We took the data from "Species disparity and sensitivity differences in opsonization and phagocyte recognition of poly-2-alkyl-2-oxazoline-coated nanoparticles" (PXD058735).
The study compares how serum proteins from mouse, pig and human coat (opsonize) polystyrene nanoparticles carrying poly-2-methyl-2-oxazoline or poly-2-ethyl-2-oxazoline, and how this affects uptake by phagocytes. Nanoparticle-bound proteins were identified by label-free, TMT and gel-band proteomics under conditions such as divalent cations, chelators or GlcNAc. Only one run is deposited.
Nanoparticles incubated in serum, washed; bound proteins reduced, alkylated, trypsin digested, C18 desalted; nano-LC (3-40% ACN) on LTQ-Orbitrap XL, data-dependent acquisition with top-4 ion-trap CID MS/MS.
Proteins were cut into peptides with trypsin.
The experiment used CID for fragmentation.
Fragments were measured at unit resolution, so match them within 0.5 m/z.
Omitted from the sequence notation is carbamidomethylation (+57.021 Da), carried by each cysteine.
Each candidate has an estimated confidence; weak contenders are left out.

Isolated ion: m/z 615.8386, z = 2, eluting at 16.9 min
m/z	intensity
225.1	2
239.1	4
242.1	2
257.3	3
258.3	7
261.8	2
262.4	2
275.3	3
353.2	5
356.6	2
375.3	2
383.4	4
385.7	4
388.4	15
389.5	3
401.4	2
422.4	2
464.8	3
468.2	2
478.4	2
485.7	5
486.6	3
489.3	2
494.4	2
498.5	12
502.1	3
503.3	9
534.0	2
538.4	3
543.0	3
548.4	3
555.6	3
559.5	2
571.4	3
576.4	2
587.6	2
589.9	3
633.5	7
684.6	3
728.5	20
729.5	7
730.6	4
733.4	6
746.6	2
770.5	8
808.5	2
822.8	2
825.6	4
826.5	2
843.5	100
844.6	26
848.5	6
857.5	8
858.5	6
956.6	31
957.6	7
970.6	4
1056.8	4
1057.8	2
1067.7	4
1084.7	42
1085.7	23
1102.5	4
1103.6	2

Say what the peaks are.
m/z 275.3: y(2) +QK
m/z 388.4: y(3) +L
m/z 503.3: y(4) +D
m/z 733.4: y(6) +TE
m/z 848.5: y(7) +D
m/z 383.4: b(3) +LLR
m/z 498.5: b(4) +D
m/z 728.5: b(6) +TE
m/z 843.5: b(7) +D
m/z 956.6: b(8) +L
m/z 1084.7: b(9) +Q
m/z 257.3: y(2)-H2O
m/z 258.3: y(2)-NH3
m/z 825.6: b(7)-H2O
m/z 1067.7: b(9)-NH3
m/z 571.4: a(5)
m/z 389.5: y(3) iso1
m/z 729.5: b(6) iso1
m/z 844.6: b(7) iso1
m/z 957.6: b(8) iso1
m/z 1085.7: b(9) iso1

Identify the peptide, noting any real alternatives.
LLRDTEDLQK
P(correct): 99%
Not ruled out: none found

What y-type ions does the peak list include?
y2, y3, y4, y6 and y7.